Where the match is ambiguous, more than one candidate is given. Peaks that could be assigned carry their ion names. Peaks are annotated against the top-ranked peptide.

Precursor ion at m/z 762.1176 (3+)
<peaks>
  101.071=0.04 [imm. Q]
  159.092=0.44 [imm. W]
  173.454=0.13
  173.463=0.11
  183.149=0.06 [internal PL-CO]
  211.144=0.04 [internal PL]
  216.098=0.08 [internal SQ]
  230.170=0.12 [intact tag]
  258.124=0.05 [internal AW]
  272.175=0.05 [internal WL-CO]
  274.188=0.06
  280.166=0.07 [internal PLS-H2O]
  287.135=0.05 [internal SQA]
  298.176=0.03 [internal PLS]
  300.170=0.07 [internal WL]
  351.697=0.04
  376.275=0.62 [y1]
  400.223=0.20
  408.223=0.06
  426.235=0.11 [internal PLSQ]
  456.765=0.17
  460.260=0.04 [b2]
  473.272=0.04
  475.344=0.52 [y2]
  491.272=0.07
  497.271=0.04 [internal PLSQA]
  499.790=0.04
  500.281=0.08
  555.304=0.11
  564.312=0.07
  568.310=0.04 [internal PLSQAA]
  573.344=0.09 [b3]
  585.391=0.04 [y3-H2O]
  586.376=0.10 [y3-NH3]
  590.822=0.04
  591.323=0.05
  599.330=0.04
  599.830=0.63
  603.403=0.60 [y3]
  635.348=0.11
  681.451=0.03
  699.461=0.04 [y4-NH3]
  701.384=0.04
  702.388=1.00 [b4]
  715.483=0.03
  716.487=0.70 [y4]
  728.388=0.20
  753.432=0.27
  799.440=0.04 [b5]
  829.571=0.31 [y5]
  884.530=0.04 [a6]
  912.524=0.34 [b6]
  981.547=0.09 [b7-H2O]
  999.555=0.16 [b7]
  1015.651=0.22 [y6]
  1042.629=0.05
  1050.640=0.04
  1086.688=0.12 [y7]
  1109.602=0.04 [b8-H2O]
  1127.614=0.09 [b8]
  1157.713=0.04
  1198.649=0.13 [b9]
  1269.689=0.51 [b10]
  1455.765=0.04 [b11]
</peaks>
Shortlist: {"[+229.1629]-ETLEPLSQAAWLLQVK[+229.1629]": 0.99}
Chemical formula: C100[13C]8H176N22[15N]2O29
Calculated mass: 2283.3244 Da
Precursor error: +2.9 ppm
Intensity explained: 72%
Backbone bonds with an ion: 14 of 15
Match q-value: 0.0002
Protein's organism: Homo sapiens
Order not fixed by the main ion series: E1-T2

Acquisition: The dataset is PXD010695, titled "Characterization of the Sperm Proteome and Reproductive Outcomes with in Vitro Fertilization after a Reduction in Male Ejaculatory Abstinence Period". Origin (species): Homo sapiens. Experimental condition: material: sperm from semen; clinical group: normal. Cleavage enzyme: trypsin. Setup: Orbitrap Fusion, HCD.